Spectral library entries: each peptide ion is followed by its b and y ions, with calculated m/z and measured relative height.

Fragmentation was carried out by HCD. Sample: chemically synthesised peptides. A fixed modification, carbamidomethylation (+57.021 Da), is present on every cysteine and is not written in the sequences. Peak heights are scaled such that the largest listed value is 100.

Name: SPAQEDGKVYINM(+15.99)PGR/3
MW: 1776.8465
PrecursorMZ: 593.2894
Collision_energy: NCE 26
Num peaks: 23
185.09 31 b2
256.13 25 b3
329.19 25 y3
384.19 19 b4
433.71 6 y7(2+)
456.72 12 b9(2+)
476.23 12 y4
513.23 12 b5
538.26 12 b10(2+)
575.81 25 y10(2+)
590.27 56 y5
594.80 12 b11(2+)
628.26 12 b6
633.32 25 y11(2+)
697.84 75 y12(2+)
703.36 38 y6
761.87 56 y13(2+)
797.39 100 y14(2+)
813.37 19 b8
866.42 38 y7
912.44 12 b9
965.49 12 y8
1075.51 6 b10

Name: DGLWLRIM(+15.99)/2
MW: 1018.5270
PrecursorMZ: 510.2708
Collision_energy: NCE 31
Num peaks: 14
166.05 8 y1
173.06 8 b2
279.14 5 y2
286.14 17 b3
367.70 9 y5(2+)
424.25 2 y6(2+)
435.24 26 y3
472.22 9 b4
548.32 75 y4
585.30 2 b5
734.40 100 y5
741.40 7 b6
847.49 3 y6
854.49 2 b7

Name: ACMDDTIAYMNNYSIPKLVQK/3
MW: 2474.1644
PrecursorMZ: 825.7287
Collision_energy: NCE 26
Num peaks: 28
147.11 8 y1
232.08 100 b2
275.17 14 y2
363.12 4 b3
374.24 12 y3
478.14 8 b4
487.32 9 y4
538.33 3 y9(2+)
593.17 8 b5
652.37 10 y11(2+)
694.22 10 b6
712.47 77 y6
717.89 15 y12(2+)
799.42 26 y13(2+)
834.94 56 y14(2+)
878.34 3 b8
891.48 25 y15(2+)
912.59 27 y8
942.01 11 y16(2+)
999.52 20 y17(2+)
1057.04 36 y18(2+)
1075.65 10 y9
1122.56 64 y19(2+)
1189.69 6 y10
1303.74 17 y11
1434.78 17 y12
1597.84 6 y13
1668.88 11 y14

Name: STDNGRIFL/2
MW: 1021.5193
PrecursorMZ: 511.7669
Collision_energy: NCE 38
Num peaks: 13
132.10 22 y1
189.09 30 b2
279.17 15 y2
304.11 3 b3
316.14 1 b6(2+)
548.36 4 y4
605.38 34 y5
631.28 32 b6
719.42 79 y6
744.36 8 b7
834.45 100 y7
891.43 3 b8
935.49 3 y8

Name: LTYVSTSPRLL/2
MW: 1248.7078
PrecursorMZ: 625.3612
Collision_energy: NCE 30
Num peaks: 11
215.14 15 b2
378.20 11 b3
477.27 3 b4
498.34 15 y4
564.30 2 b5
585.37 16 y5
686.42 25 y6
773.45 100 y7
872.52 37 y8
1035.58 29 y9
1136.63 7 y10

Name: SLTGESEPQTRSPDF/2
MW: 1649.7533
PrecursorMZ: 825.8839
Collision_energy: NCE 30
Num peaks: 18
166.09 6 y1
201.12 15 b2
302.17 9 b3
378.17 10 y3
465.20 5 y4
474.23 7 y8(2+)
488.24 6 b5
621.30 9 y5
704.31 5 b7
722.35 11 y6
725.83 4 y13(2+)
782.37 9 y14(2+)
947.46 100 y8
1076.50 11 y9
1163.53 26 y10
1273.60 7 b12
1349.60 16 y12
1450.64 7 y13

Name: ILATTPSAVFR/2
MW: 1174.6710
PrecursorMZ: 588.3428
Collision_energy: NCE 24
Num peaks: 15
175.12 1 y1
227.18 67 b2
298.21 23 b3
322.19 2 y2
338.69 4 y6(2+)
389.22 4 y7(2+)
399.26 10 b4
475.26 4 y9(2+)
500.31 10 b5
531.80 5 y10(2+)
676.38 91 y6
777.43 29 y7
878.47 39 y8
949.51 100 y9
1062.59 6 y10

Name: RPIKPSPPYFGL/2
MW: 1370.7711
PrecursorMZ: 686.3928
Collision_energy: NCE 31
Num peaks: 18
132.10 24 y1
189.12 24 y2
254.16 11 b2
336.19 23 y3
367.25 19 b3
388.74 24 b7(2+)
437.27 14 b8(2+)
495.34 43 b4
518.80 97 b9(2+)
592.33 80 b10(2+)
596.31 15 y5
620.85 99 b11(2+)
679.42 23 b6
693.36 100 y6
776.48 12 b7
873.53 7 b8
1036.59 35 b9
1183.66 8 b10

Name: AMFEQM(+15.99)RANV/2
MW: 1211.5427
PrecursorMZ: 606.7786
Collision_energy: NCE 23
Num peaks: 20
203.08 35 b2
232.13 21 y2
303.17 4 y3
350.15 16 b3
367.68 3 y6(2+)
432.21 4 y7(2+)
455.70 3 b7(2+)
459.27 13 y4
479.20 10 b4
491.22 7 b8(2+)
505.74 100 y8(2+)
548.24 41 b9(2+)
571.26 13 y9(2+)
606.30 36 y5
734.36 39 y6
754.29 3 b6
863.40 44 y7
910.39 7 b7
981.43 30 b8
1010.47 68 y8